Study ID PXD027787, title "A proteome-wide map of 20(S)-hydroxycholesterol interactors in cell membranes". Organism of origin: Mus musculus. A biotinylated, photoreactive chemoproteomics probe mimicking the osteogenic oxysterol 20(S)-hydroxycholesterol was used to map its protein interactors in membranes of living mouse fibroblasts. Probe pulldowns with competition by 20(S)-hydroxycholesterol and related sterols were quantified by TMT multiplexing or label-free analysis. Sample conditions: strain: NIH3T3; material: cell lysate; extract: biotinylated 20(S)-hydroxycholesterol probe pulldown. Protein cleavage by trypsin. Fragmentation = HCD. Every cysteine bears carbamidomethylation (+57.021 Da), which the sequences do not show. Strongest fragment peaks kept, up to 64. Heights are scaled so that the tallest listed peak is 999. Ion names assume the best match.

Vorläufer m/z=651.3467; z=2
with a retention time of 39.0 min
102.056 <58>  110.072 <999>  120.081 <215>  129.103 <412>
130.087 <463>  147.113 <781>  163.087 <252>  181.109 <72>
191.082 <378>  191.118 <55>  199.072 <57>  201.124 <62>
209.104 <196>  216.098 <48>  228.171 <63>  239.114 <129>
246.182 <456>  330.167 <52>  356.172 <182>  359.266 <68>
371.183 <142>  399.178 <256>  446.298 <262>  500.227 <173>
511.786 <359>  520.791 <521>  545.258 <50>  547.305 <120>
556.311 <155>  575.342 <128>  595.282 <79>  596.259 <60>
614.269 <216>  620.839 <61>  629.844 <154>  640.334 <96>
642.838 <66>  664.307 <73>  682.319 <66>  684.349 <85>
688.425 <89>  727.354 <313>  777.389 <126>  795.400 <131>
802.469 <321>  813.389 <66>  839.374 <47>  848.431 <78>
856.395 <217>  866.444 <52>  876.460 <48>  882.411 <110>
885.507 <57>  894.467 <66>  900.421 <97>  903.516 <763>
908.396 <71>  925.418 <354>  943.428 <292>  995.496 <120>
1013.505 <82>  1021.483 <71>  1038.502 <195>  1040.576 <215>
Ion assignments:
147.11 → y1
246.18 → y2
359.27 → y3
446.30 → y4
575.34 → y5
688.43 → y6
802.47 → y7
903.52 → y8
1040.58 → y9
520.79 → y9^2
556.31 → y10^2
191.08 → b1
399.18 → b3
500.23 → b4
614.27 → b5
727.35 → b6
856.40 → b7
943.43 → b8
129.10 → y1-H2O
130.09 → y1-NH3
228.17 → y2-H2O
885.51 → y8-H2O
511.79 → y9-H2O^2
547.31 → y10-H2O^2
596.26 → b5-H2O
839.37 → b7-NH3
925.42 → b8-H2O
1038.50 → b9-H2O
163.09 → a1
371.18 → a3
642.84 → prec-NH3^2
181.11 → internal-AH-CO
201.12 → internal-SL
209.10 → internal-AH
216.10 → internal-TN
239.11 → internal-HT
330.17 → internal-IES
102.06 → imm E
110.07 → imm H
120.08 → imm F
Shortlist: {"[Carbamyl]-FAHTNIESLVK": "probable, 90%"}
Modified residues: carbamylation on the N-terminus
Precursor error: +1.0 ppm
Matched intensity: 83%
Backbone bonds with an ion: 10 of 10
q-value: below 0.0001
Source protein: Protein disulfide-isomerase A3 (Pdia3, P27773)
Protein positions: 184-194
Order not shown by the fragments: none